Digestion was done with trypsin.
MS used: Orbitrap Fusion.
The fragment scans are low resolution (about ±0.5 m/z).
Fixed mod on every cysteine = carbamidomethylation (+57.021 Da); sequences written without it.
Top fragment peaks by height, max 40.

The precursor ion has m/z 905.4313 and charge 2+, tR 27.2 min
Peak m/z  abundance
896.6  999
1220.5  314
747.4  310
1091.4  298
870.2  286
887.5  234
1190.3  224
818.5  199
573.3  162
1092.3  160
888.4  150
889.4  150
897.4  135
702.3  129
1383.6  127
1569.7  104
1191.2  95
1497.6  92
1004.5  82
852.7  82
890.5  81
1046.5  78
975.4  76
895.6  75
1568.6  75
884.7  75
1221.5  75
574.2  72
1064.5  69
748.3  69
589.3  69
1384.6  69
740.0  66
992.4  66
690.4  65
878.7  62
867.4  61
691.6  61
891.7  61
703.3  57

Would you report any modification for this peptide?
No modification to report.

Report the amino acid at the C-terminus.
Lysine (K)

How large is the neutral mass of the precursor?
1808.848 Da, calculated as (m/z − 1.00728) × 2.

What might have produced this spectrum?
* QLANYESDAAGTDDVIK, 0.99

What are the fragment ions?
589.3 [y5]; 690.4 [y6]; 747.4 [y7]; 818.5 [y8]; 1004.5 [y10]; 1091.4 [y11]; 1220.5 [y12]; 1383.6 [y13]; 1497.6 [y14]; 1568.6 [y15]; 992.4 [b9]; 573.3 [b5-17]; 702.3 [b6-17]; 975.4 [b9-17]; 1046.5 [b10-17]; 896.6 [prec-18^2+]; 574.2 [b5-17 iso1]; 703.3 [b6-17 iso1]; 748.3 [y7 iso1]; 1092.3 [y11 iso1]; 1384.6 [y13 iso1]

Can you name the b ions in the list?
b9.

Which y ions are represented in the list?
y5, y6, y7, y8, y10, y11, y12, y13, y14 and y15.